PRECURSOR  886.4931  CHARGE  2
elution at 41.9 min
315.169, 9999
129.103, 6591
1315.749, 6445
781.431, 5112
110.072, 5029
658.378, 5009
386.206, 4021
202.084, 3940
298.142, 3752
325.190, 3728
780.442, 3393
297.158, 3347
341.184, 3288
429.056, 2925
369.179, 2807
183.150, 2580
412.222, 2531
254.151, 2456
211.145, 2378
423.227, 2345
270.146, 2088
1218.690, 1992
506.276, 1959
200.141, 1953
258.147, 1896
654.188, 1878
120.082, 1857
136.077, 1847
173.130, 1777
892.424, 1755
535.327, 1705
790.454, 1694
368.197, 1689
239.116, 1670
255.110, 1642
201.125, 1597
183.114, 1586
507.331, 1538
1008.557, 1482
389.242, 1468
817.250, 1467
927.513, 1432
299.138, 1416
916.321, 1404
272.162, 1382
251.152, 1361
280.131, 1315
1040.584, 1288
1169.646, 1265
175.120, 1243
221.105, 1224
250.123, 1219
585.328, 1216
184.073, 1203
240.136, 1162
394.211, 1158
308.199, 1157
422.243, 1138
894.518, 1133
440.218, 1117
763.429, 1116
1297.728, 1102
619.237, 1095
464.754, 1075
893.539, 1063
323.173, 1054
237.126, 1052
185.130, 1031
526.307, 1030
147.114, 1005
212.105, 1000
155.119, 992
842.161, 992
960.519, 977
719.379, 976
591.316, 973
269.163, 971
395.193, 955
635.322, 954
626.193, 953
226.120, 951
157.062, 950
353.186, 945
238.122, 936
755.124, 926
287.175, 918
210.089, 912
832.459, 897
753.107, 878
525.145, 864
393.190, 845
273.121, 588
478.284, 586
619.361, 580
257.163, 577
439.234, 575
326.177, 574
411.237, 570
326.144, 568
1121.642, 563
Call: NSLAAPPLNLPSAHLQ(deam)K
Confidence: 99%
Mods: deamidation on Q16 | Calculated monoisotopic mass: 1770.9628 Da | Mass error: +5.0 ppm | Share of listed intensity explained: 52% | Protein's organism: Homo sapiens | Observed mass: 1770.972 Da | Residues whose order the peaks leave open: N1-S2, P11-A13, L15-Q16
Fragment assignments: y1 at 147.114, y3 at 389.242, y4 at 526.307, y7 at 781.431, y8 at 894.518, y9 at 1008.557, y10 at 1121.642, y11 at 1218.690, y12 at 1315.749, y12^2 at 658.378, b2 at 202.084, b3 at 315.169, b4 at 386.206, y1-H2O at 129.103, y2-H2O at 258.147, y12-H2O at 1297.728, b2-H2O at 184.073, b3-H2O at 297.158, b3-NH3 at 298.142, b4-H2O at 368.197, b4-NH3 at 369.179, b5-H2O at 439.234, b5-NH3 at 440.218, a3 at 287.175, internal AAP at 240.136, internal SLA-H2O at 254.151, internal SLA at 272.162, internal PPL at 308.199, internal PLN at 325.190, internal PSAH at 393.190, internal NLPS at 412.222, internal PPLN at 422.243, internal PSAHL at 506.276, internal PPLNL at 535.327, internal PSAHLQ(deam) at 635.322, imm. H at 110.072

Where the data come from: Organism(s): Homo sapiens. The sample was digested using trypsin. The method of fragmentation was HCD.